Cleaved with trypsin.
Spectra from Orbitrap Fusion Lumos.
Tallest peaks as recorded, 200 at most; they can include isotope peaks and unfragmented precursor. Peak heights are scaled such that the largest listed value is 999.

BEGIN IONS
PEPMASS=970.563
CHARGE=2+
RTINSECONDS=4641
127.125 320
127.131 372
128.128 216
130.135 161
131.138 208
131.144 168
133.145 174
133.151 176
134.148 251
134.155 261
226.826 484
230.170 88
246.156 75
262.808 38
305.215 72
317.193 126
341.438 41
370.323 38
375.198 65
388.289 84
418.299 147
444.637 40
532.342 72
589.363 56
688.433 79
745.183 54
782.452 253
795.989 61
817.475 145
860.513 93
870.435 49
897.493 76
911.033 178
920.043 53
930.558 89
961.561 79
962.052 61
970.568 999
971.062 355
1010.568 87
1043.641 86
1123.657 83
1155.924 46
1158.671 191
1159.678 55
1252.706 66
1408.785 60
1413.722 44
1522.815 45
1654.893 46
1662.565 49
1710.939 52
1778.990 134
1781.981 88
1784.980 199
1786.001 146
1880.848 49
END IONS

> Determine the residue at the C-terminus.
Threonine [T].

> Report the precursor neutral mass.
Computed: 1939.111 Da. Method: (m/z − 1.00728) × 2.

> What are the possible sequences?
[TMTpro]-LNGVELLDK[TMTpro]ETT (0.99)

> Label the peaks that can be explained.
y4 (782.452); y5 (897.493); y6 (1010.568); y7 (1123.657); y8 (1252.706); y10 (1408.785); b1 (418.299); b2 (532.342); b3 (589.363); b4 (688.433); b5 (817.475); b6 (930.558); b7 (1043.641); b8 (1158.671); b9^2 (795.989); b10^2 (860.513); b11^2 (911.033); precursor-18^2 (961.561); precursor^2 (970.568); whole tag (305.215); tag reporter (127.125); tag reporter (127.131); tag reporter (128.128); tag reporter (130.135); tag reporter (131.138); tag reporter (131.144); tag reporter (133.145); tag reporter (133.151); tag reporter (134.148); tag reporter (134.155); precursor^2 isotope (971.062); b8 isotope (1159.678)

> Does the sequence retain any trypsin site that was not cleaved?
After K9; 1 in total.

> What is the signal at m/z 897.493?
m/z 897.493: y5, the last 5 residues (DKETT), charge 1+.

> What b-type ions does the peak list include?
b1, b2, b3, b4, b5, b6, b7, b8, b9, b10 and b11.